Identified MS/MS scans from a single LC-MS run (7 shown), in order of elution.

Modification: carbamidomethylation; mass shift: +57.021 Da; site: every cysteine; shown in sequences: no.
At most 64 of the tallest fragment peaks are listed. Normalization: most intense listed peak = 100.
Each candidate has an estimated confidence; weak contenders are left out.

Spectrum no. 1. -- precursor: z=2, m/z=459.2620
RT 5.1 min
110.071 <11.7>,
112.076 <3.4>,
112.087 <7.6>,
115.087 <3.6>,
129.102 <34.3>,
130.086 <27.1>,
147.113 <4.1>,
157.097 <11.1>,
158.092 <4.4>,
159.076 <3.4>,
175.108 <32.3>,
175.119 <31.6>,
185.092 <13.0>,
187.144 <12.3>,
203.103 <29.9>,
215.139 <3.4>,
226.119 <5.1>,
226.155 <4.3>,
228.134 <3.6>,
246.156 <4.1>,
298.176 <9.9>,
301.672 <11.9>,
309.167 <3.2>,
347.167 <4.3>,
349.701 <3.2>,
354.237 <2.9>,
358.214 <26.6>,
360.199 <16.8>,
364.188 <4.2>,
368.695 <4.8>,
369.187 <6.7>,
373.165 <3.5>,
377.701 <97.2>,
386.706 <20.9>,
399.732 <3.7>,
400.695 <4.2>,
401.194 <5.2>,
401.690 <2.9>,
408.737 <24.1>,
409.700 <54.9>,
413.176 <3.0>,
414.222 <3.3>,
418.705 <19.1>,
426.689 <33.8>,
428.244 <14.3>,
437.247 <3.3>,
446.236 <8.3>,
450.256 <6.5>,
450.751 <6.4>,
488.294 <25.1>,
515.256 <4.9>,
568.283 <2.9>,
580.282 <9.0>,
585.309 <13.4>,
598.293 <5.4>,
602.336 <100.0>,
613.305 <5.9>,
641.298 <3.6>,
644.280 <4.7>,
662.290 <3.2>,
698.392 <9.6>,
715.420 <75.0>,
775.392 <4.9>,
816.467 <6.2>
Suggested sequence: TTINKNAR
Certainty: 0.99
Formula: C37H68N14O13; Explained intensity: 51%; Backbone bonds with an ion: 7 of 7; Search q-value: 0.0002; Measured neutral mass: 916.509 Da
Ion assignments:
110.071 <11.7> = unknown,
112.076 <3.4> = unknown,
112.087 <7.6> = imm R-NH3,
115.087 <3.6> = unknown,
129.102 <34.3> = unknown,
130.086 <27.1> = unknown,
147.113 <4.1> = unknown,
157.097 <11.1> = unknown,
158.092 <4.4> = y1-NH3,
159.076 <3.4> = unknown,
175.108 <32.3> = a2,
175.119 <31.6> = y1,
185.092 <13.0> = b2-H2O,
187.144 <12.3> = internal TI-CO,
203.103 <29.9> = b2,
215.139 <3.4> = internal TI,
226.119 <5.1> = unknown,
226.155 <4.3> = unknown,
228.134 <3.6> = internal IN,
246.156 <4.1> = y2,
298.176 <9.9> = b3-H2O,
301.672 <11.9> = y5++,
309.167 <3.2> = unknown,
347.167 <4.3> = unknown,
349.701 <3.2> = y6-NH3++,
354.237 <2.9> = unknown,
358.214 <26.6> = y6++,
360.199 <16.8> = y3,
364.188 <4.2> = unknown,
368.695 <4.8> = unknown,
369.187 <6.7> = unknown,
373.165 <3.5> = unknown,
377.701 <97.2> = unknown,
386.706 <20.9> = unknown,
399.732 <3.7> = y7-H2O++,
400.695 <4.2> = unknown,
401.194 <5.2> = unknown,
401.690 <2.9> = unknown,
408.737 <24.1> = y7++,
409.700 <54.9> = unknown,
413.176 <3.0> = unknown,
414.222 <3.3> = unknown,
418.705 <19.1> = unknown,
426.689 <33.8> = unknown,
428.244 <14.3> = unknown,
437.247 <3.3> = unknown,
446.236 <8.3> = unknown,
450.256 <6.5> = parent-H2O++,
450.751 <6.4> = parent-NH3++,
488.294 <25.1> = y4,
515.256 <4.9> = unknown,
568.283 <2.9> = unknown,
580.282 <9.0> = unknown,
585.309 <13.4> = y5-NH3,
598.293 <5.4> = unknown,
602.336 <100.0> = y5,
613.305 <5.9> = unknown,
641.298 <3.6> = unknown,
644.280 <4.7> = unknown,
662.290 <3.2> = unknown,
698.392 <9.6> = y6-NH3,
715.420 <75.0> = y6,
775.392 <4.9> = unknown,
816.467 <6.2> = y7

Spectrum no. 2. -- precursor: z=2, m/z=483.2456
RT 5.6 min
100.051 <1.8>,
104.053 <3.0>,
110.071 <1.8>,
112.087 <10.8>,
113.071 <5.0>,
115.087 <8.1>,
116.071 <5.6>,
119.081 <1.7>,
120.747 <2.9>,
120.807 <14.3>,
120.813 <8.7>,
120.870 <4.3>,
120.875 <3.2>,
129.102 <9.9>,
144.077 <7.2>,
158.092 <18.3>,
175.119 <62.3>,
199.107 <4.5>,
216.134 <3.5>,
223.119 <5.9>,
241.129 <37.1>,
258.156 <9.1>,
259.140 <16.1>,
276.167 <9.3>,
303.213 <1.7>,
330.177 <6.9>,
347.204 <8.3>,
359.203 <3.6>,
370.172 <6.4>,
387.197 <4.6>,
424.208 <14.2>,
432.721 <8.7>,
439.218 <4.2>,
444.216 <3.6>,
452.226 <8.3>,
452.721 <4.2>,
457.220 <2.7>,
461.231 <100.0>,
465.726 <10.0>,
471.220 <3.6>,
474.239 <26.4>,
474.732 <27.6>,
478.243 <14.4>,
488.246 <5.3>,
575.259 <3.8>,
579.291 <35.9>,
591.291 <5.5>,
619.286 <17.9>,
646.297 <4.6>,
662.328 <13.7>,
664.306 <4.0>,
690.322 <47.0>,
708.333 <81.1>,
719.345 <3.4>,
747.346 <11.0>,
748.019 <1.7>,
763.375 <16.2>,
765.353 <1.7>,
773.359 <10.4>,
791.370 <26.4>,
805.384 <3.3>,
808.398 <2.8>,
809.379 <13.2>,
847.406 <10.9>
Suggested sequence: TRETMATR
Certainty: 0.99
Formula: C37H68N14O14S; Explained intensity: 67%; Backbone bonds with an ion: 7 of 7; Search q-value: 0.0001; Measured neutral mass: 964.477 Da
Ion assignments:
100.051 <1.8> = unknown,
104.053 <3.0> = imm M,
110.071 <1.8> = unknown,
112.087 <10.8> = imm R-NH3,
113.071 <5.0> = unknown,
115.087 <8.1> = unknown,
116.071 <5.6> = unknown,
119.081 <1.7> = unknown,
120.747 <2.9> = unknown,
120.807 <14.3> = unknown,
120.813 <8.7> = unknown,
120.870 <4.3> = unknown,
120.875 <3.2> = unknown,
129.102 <9.9> = unknown,
144.077 <7.2> = unknown,
158.092 <18.3> = y1-NH3,
175.119 <62.3> = y1,
199.107 <4.5> = unknown,
216.134 <3.5> = unknown,
223.119 <5.9> = unknown,
241.129 <37.1> = b2-NH3,
258.156 <9.1> = b2,
259.140 <16.1> = y2-NH3,
276.167 <9.3> = y2,
303.213 <1.7> = unknown,
330.177 <6.9> = y3-NH3,
347.204 <8.3> = y3,
359.203 <3.6> = a3,
370.172 <6.4> = b3-NH3,
387.197 <4.6> = b3,
424.208 <14.2> = y7-NH3++,
432.721 <8.7> = y7++,
439.218 <4.2> = unknown,
444.216 <3.6> = unknown,
452.226 <8.3> = unknown,
452.721 <4.2> = unknown,
457.220 <2.7> = unknown,
461.231 <100.0> = unknown,
465.726 <10.0> = unknown,
471.220 <3.6> = b4-NH3,
474.239 <26.4> = parent-H2O++,
474.732 <27.6> = parent-NH3++,
478.243 <14.4> = y4,
488.246 <5.3> = b4,
575.259 <3.8> = unknown,
579.291 <35.9> = y5,
591.291 <5.5> = a5,
619.286 <17.9> = b5,
646.297 <4.6> = unknown,
662.328 <13.7> = a6,
664.306 <4.0> = unknown,
690.322 <47.0> = b6,
708.333 <81.1> = y6,
719.345 <3.4> = unknown,
747.346 <11.0> = unknown,
748.019 <1.7> = unknown,
763.375 <16.2> = a7,
765.353 <1.7> = unknown,
773.359 <10.4> = b7-H2O,
791.370 <26.4> = b7,
805.384 <3.3> = unknown,
808.398 <2.8> = unknown,
809.379 <13.2> = unknown,
847.406 <10.9> = y7-NH3

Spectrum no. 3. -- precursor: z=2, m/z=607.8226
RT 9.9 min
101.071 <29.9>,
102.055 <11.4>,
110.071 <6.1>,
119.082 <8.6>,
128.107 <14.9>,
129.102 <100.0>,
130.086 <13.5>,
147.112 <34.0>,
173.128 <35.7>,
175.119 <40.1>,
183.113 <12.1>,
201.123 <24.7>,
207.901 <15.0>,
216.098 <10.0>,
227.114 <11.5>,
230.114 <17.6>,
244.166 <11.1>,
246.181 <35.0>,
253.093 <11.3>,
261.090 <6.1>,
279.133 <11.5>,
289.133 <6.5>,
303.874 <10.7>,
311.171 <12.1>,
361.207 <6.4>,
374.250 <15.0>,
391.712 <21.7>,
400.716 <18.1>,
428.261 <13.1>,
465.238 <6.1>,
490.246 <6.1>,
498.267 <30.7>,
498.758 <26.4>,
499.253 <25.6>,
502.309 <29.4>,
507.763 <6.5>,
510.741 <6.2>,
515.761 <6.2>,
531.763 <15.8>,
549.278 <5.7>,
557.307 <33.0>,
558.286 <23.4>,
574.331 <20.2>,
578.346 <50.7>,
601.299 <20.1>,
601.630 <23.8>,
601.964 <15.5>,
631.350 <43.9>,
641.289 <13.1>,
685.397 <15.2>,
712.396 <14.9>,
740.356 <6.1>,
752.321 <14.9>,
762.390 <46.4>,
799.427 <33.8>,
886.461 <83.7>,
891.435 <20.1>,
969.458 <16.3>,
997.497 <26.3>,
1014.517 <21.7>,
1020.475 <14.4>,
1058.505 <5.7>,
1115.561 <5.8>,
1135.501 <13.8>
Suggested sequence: VTQSSTIHDVK
Certainty: 0.99
Formula: C51H87N15O19; Explained intensity: 48%; Backbone bonds with an ion: 9 of 10; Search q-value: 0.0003; Measured neutral mass: 1213.631 Da
Ion assignments:
101.071 <29.9> = imm Q,
102.055 <11.4> = unknown,
110.071 <6.1> = imm H,
119.082 <8.6> = unknown,
128.107 <14.9> = unknown,
129.102 <100.0> = y1-H2O,
130.086 <13.5> = y1-NH3,
147.112 <34.0> = y1,
173.128 <35.7> = a2,
175.119 <40.1> = unknown,
183.113 <12.1> = b2-H2O,
201.123 <24.7> = b2,
207.901 <15.0> = unknown,
216.098 <10.0> = unknown,
227.114 <11.5> = unknown,
230.114 <17.6> = unknown,
244.166 <11.1> = unknown,
246.181 <35.0> = y2,
253.093 <11.3> = unknown,
261.090 <6.1> = unknown,
279.133 <11.5> = unknown,
289.133 <6.5> = unknown,
303.874 <10.7> = unknown,
311.171 <12.1> = b3-H2O,
361.207 <6.4> = y3,
374.250 <15.0> = unknown,
391.712 <21.7> = unknown,
400.716 <18.1> = unknown,
428.261 <13.1> = unknown,
465.238 <6.1> = unknown,
490.246 <6.1> = unknown,
498.267 <30.7> = y4,
498.758 <26.4> = y9-H2O++,
499.253 <25.6> = y9-NH3++,
502.309 <29.4> = unknown,
507.763 <6.5> = y9++,
510.741 <6.2> = unknown,
515.761 <6.2> = unknown,
531.763 <15.8> = unknown,
549.278 <5.7> = y10-H2O++,
557.307 <33.0> = unknown,
558.286 <23.4> = y10++,
574.331 <20.2> = unknown,
578.346 <50.7> = unknown,
601.299 <20.1> = unknown,
601.630 <23.8> = unknown,
601.964 <15.5> = unknown,
631.350 <43.9> = unknown,
641.289 <13.1> = unknown,
685.397 <15.2> = unknown,
712.396 <14.9> = y6,
740.356 <6.1> = unknown,
752.321 <14.9> = unknown,
762.390 <46.4> = unknown,
799.427 <33.8> = y7,
886.461 <83.7> = y8,
891.435 <20.1> = unknown,
969.458 <16.3> = b9,
997.497 <26.3> = y9-NH3,
1014.517 <21.7> = y9,
1020.475 <14.4> = unknown,
1058.505 <5.7> = unknown,
1115.561 <5.8> = y10,
1135.501 <13.8> = unknown

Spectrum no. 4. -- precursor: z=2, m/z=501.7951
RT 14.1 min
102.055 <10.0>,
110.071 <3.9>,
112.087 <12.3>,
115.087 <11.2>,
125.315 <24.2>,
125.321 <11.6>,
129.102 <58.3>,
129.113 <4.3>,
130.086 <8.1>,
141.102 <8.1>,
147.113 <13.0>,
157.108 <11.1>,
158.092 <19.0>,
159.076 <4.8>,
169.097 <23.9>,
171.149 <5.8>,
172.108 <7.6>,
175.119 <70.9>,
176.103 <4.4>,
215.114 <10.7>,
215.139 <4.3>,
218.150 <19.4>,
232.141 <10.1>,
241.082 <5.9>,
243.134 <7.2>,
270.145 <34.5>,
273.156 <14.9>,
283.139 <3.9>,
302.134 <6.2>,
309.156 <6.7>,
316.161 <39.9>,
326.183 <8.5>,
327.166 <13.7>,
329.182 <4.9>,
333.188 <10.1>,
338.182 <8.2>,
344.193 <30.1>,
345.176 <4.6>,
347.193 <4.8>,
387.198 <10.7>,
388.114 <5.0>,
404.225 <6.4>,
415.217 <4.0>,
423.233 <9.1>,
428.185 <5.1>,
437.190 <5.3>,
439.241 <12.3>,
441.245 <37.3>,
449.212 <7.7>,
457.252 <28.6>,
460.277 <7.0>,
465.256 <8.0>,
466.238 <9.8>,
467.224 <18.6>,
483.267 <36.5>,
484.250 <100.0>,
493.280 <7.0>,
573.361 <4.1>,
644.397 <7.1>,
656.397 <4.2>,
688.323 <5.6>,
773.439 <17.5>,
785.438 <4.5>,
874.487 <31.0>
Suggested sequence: KTEALLEAK
Certainty: 0.90
Formula: C44H79N11O15; Explained intensity: 21%; Backbone bonds with an ion: 8 of 8; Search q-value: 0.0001; Measured neutral mass: 1001.576 Da
Ion assignments:
102.055 <10.0> = imm E,
110.071 <3.9> = unknown,
112.087 <12.3> = unknown,
115.087 <11.2> = unknown,
125.315 <24.2> = unknown,
125.321 <11.6> = unknown,
129.102 <58.3> = y1-H2O,
129.113 <4.3> = unknown,
130.086 <8.1> = y1-NH3,
141.102 <8.1> = unknown,
147.113 <13.0> = y1,
157.108 <11.1> = unknown,
158.092 <19.0> = unknown,
159.076 <4.8> = unknown,
169.097 <23.9> = unknown,
171.149 <5.8> = unknown,
172.108 <7.6> = unknown,
175.119 <70.9> = unknown,
176.103 <4.4> = unknown,
215.114 <10.7> = unknown,
215.139 <4.3> = unknown,
218.150 <19.4> = y2,
232.141 <10.1> = unknown,
241.082 <5.9> = unknown,
243.134 <7.2> = unknown,
270.145 <34.5> = unknown,
273.156 <14.9> = unknown,
283.139 <3.9> = unknown,
302.134 <6.2> = unknown,
309.156 <6.7> = unknown,
316.161 <39.9> = unknown,
326.183 <8.5> = unknown,
327.166 <13.7> = unknown,
329.182 <4.9> = y3-H2O,
333.188 <10.1> = unknown,
338.182 <8.2> = unknown,
344.193 <30.1> = unknown,
345.176 <4.6> = unknown,
347.193 <4.8> = y3,
387.198 <10.7> = unknown,
388.114 <5.0> = unknown,
404.225 <6.4> = unknown,
415.217 <4.0> = unknown,
423.233 <9.1> = unknown,
428.185 <5.1> = unknown,
437.190 <5.3> = unknown,
439.241 <12.3> = unknown,
441.245 <37.3> = unknown,
449.212 <7.7> = unknown,
457.252 <28.6> = unknown,
460.277 <7.0> = y4,
465.256 <8.0> = unknown,
466.238 <9.8> = unknown,
467.224 <18.6> = unknown,
483.267 <36.5> = unknown,
484.250 <100.0> = unknown,
493.280 <7.0> = parent-NH3++,
573.361 <4.1> = y5,
644.397 <7.1> = y6,
656.397 <4.2> = b6,
688.323 <5.6> = unknown,
773.439 <17.5> = y7,
785.438 <4.5> = b7,
874.487 <31.0> = y8

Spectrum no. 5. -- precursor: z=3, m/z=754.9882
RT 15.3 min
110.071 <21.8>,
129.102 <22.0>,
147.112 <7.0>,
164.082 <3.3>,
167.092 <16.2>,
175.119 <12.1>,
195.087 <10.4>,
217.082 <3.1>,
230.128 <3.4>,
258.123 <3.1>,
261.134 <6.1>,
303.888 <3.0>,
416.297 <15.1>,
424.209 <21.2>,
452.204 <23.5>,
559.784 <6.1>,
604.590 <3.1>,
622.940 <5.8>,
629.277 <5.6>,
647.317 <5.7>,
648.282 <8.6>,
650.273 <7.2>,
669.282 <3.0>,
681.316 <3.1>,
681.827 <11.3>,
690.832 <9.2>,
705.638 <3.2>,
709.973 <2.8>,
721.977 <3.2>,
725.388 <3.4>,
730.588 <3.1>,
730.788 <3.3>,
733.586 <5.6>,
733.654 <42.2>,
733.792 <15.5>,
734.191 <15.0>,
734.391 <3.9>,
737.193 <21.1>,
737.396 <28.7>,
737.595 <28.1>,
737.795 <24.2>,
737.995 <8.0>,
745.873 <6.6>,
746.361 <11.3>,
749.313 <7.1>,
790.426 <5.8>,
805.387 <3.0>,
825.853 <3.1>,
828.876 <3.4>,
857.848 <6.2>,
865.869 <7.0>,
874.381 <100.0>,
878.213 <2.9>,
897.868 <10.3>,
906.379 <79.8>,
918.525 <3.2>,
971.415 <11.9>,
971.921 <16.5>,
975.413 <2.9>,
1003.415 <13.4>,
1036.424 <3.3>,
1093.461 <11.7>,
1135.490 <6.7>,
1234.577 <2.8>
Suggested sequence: AWGHPCEM(ox)CPAQPHPCRR
Certainty: 0.90
Formula: C93H139N33O26S4; Explained intensity: 51%; Backbone bonds with an ion: 6 of 17; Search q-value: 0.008; Measured neutral mass: 2261.943 Da
Ion assignments:
110.071 <21.8> = imm H,
129.102 <22.0> = unknown,
147.112 <7.0> = unknown,
164.082 <3.3> = unknown,
167.092 <16.2> = unknown,
175.119 <12.1> = y1,
195.087 <10.4> = unknown,
217.082 <3.1> = unknown,
230.128 <3.4> = a2,
258.123 <3.1> = b2,
261.134 <6.1> = unknown,
303.888 <3.0> = unknown,
416.297 <15.1> = unknown,
424.209 <21.2> = a4,
452.204 <23.5> = b4,
559.784 <6.1> = y9++,
604.590 <3.1> = unknown,
622.940 <5.8> = unknown,
629.277 <5.6> = unknown,
647.317 <5.7> = unknown,
648.282 <8.6> = unknown,
650.273 <7.2> = y15+++,
669.282 <3.0> = y16+++,
681.316 <3.1> = unknown,
681.827 <11.3> = unknown,
690.832 <9.2> = unknown,
705.638 <3.2> = unknown,
709.973 <2.8> = unknown,
721.977 <3.2> = unknown,
725.388 <3.4> = unknown,
730.588 <3.1> = unknown,
730.788 <3.3> = unknown,
733.586 <5.6> = unknown,
733.654 <42.2> = parent-CH4SO+++,
733.792 <15.5> = unknown,
734.191 <15.0> = unknown,
734.391 <3.9> = unknown,
737.193 <21.1> = unknown,
737.396 <28.7> = unknown,
737.595 <28.1> = unknown,
737.795 <24.2> = unknown,
737.995 <8.0> = unknown,
745.873 <6.6> = unknown,
746.361 <11.3> = unknown,
749.313 <7.1> = parent-NH3+++,
790.426 <5.8> = unknown,
805.387 <3.0> = y6-NH3,
825.853 <3.1> = y13-CH4SO++,
828.876 <3.4> = unknown,
857.848 <6.2> = y13++,
865.869 <7.0> = unknown,
874.381 <100.0> = y14-CH4SO++,
878.213 <2.9> = unknown,
897.868 <10.3> = y14-NH3++,
906.379 <79.8> = y14++,
918.525 <3.2> = unknown,
971.415 <11.9> = y16-CH4SO++,
971.921 <16.5> = y16-CH4SO++ iso1,
975.413 <2.9> = unknown,
1003.415 <13.4> = y16++,
1036.424 <3.3> = unknown,
1093.461 <11.7> = unknown,
1135.490 <6.7> = unknown,
1234.577 <2.8> = unknown

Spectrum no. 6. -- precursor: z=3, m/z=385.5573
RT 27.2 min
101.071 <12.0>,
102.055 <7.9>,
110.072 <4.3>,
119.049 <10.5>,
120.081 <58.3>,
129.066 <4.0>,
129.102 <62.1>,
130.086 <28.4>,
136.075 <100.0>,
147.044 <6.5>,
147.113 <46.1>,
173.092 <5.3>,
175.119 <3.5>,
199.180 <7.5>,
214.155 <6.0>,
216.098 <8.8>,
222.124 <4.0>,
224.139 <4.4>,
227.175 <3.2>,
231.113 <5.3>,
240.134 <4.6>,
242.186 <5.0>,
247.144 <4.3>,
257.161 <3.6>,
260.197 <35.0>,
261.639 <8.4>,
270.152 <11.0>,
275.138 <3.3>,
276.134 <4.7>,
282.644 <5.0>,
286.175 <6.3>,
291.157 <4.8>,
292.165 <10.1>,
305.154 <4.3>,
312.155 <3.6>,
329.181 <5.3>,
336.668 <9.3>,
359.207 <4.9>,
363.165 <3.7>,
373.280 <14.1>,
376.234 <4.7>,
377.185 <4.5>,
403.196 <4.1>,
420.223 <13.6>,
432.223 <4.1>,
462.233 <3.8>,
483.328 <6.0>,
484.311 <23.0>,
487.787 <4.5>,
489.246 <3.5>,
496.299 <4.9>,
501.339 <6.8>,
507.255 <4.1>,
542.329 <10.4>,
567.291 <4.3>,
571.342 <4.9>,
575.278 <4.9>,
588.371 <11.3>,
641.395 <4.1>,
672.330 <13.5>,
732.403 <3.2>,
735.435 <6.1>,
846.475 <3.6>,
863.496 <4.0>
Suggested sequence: YKQFSQILK
Certainty: 0.99
Formula: C55H87N13O14; Explained intensity: 74%; Backbone bonds with an ion: 8 of 8; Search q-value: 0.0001; Measured neutral mass: 1153.650 Da
Ion assignments:
101.071 <12.0> = imm Q,
102.055 <7.9> = unknown,
110.072 <4.3> = unknown,
119.049 <10.5> = unknown,
120.081 <58.3> = imm F,
129.066 <4.0> = unknown,
129.102 <62.1> = y1-H2O,
130.086 <28.4> = y1-NH3,
136.075 <100.0> = imm Y,
147.044 <6.5> = unknown,
147.113 <46.1> = y1,
173.092 <5.3> = unknown,
175.119 <3.5> = unknown,
199.180 <7.5> = internal IL-CO,
214.155 <6.0> = unknown,
216.098 <8.8> = internal SQ,
222.124 <4.0> = unknown,
224.139 <4.4> = unknown,
227.175 <3.2> = internal IL,
231.113 <5.3> = unknown,
240.134 <4.6> = unknown,
242.186 <5.0> = y2-H2O,
247.144 <4.3> = unknown,
257.161 <3.6> = internal KQ,
260.197 <35.0> = y2,
261.639 <8.4> = unknown,
270.152 <11.0> = unknown,
275.138 <3.3> = b2-NH3,
276.134 <4.7> = internal QF,
282.644 <5.0> = unknown,
286.175 <6.3> = y5-NH3++,
291.157 <4.8> = unknown,
292.165 <10.1> = b2,
305.154 <4.3> = unknown,
312.155 <3.6> = unknown,
329.181 <5.3> = internal SQI,
336.668 <9.3> = unknown,
359.207 <4.9> = unknown,
363.165 <3.7> = internal QFS,
373.280 <14.1> = y3,
376.234 <4.7> = unknown,
377.185 <4.5> = unknown,
403.196 <4.1> = b3-NH3,
420.223 <13.6> = b3,
432.223 <4.1> = unknown,
462.233 <3.8> = unknown,
483.328 <6.0> = y4-H2O,
484.311 <23.0> = y4-NH3,
487.787 <4.5> = y8-NH3++,
489.246 <3.5> = unknown,
496.299 <4.9> = y8++,
501.339 <6.8> = y4,
507.255 <4.1> = unknown,
542.329 <10.4> = unknown,
567.291 <4.3> = b4,
571.342 <4.9> = y5-NH3,
575.278 <4.9> = unknown,
588.371 <11.3> = y5,
641.395 <4.1> = unknown,
672.330 <13.5> = unknown,
732.403 <3.2> = unknown,
735.435 <6.1> = y6,
846.475 <3.6> = y7-NH3,
863.496 <4.0> = y7

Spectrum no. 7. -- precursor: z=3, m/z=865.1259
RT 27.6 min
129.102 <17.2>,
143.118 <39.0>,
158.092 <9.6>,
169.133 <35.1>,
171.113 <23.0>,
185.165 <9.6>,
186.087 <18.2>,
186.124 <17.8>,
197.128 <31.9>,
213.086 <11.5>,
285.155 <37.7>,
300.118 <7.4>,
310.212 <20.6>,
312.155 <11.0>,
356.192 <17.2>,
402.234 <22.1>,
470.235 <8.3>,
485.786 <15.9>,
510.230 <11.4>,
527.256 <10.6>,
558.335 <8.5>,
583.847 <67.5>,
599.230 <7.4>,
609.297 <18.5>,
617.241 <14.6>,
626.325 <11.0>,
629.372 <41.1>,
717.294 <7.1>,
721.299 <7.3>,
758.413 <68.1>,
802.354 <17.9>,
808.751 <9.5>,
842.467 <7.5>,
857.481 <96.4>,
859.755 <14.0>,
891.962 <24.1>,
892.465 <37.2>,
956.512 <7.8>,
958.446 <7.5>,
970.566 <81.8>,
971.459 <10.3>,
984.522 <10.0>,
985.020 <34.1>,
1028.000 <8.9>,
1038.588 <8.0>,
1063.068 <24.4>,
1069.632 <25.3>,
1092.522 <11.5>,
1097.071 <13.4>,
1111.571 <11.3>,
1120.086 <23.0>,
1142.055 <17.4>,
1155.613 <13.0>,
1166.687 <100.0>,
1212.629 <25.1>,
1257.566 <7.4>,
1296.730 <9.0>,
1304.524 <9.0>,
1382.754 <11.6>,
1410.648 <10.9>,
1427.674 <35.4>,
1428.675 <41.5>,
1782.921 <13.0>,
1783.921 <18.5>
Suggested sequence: AVNANGVGKPSDTSEPVLVEARPGTK
Certainty: 0.99
Formula: C110H185N33O39; Explained intensity: 76%; Backbone bonds with an ion: 16 of 25; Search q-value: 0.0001; Measured neutral mass: 2592.356 Da
Ion assignments:
129.102 <17.2> = y1-H2O,
143.118 <39.0> = a2,
158.092 <9.6> = internal NA-CO,
169.133 <35.1> = internal PV-CO,
171.113 <23.0> = b2,
185.165 <9.6> = unknown,
186.087 <18.2> = internal NA,
186.124 <17.8> = internal GK,
197.128 <31.9> = internal PV,
213.086 <11.5> = unknown,
285.155 <37.7> = b3,
300.118 <7.4> = internal PSD,
310.212 <20.6> = internal PVL,
312.155 <11.0> = unknown,
356.192 <17.2> = b4,
402.234 <22.1> = y4,
470.235 <8.3> = b5,
485.786 <15.9> = y9++,
510.230 <11.4> = b6-NH3,
527.256 <10.6> = b6,
558.335 <8.5> = y5,
583.847 <67.5> = y11++,
599.230 <7.4> = unknown,
609.297 <18.5> = b7-NH3,
617.241 <14.6> = internal PSDTSE,
626.325 <11.0> = b7,
629.372 <41.1> = y6,
717.294 <7.1> = unknown,
721.299 <7.3> = unknown,
758.413 <68.1> = y7,
802.354 <17.9> = unknown,
808.751 <9.5> = unknown,
842.467 <7.5> = unknown,
857.481 <96.4> = y8,
859.755 <14.0> = unknown,
891.962 <24.1> = y17++,
892.465 <37.2> = y17++ iso1,
956.512 <7.8> = unknown,
958.446 <7.5> = unknown,
970.566 <81.8> = y9,
971.459 <10.3> = unknown,
984.522 <10.0> = y19++,
985.020 <34.1> = unknown,
1028.000 <8.9> = unknown,
1038.588 <8.0> = unknown,
1063.068 <24.4> = unknown,
1069.632 <25.3> = y10,
1092.522 <11.5> = unknown,
1097.071 <13.4> = unknown,
1111.571 <11.3> = unknown,
1120.086 <23.0> = unknown,
1142.055 <17.4> = unknown,
1155.613 <13.0> = unknown,
1166.687 <100.0> = y11,
1212.629 <25.1> = unknown,
1257.566 <7.4> = unknown,
1296.730 <9.0> = unknown,
1304.524 <9.0> = unknown,
1382.754 <11.6> = y13,
1410.648 <10.9> = b15-NH3,
1427.674 <35.4> = b15,
1428.675 <41.5> = b15 iso1,
1782.921 <13.0> = y17,
1783.921 <18.5> = y17 iso1

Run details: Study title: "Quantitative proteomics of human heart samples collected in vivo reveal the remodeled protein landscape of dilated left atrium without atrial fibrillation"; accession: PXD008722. Taxonomy: Homo sapiens. Recorded for this sample: material: right atrium biopsy; clinical group: mitral valve regurgitation; fraction: 5. Peptides were produced with trypsin as the protease. Which instrument and fragmentation? Q Exactive and HCD.